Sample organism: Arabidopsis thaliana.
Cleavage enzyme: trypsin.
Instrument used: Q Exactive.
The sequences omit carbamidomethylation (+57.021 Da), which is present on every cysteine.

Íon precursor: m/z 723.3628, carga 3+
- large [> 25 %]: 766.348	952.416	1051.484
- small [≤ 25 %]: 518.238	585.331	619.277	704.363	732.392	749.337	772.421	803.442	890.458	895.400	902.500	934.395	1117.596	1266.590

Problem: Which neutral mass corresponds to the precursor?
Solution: 2167.067 Da, the result of (m/z minus 1.00728) times 3.

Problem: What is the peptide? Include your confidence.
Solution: VKDLEFAVSQVGEFTNDNR
Match confidence: high

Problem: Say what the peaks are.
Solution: 518.24 (y(4)), 585.33 (b(5)), 619.28 (y(5)), 732.39 (b(6)), 749.34 (y(6)-17), 766.35 (y(6)), 803.44 (b(7)), 895.40 (y(7)), 902.50 (b(8)), 934.40 (y(8)-18), 952.42 (y(8)), 1051.48 (y(9)), 1117.60 (b(10)), 1266.59 (y(11))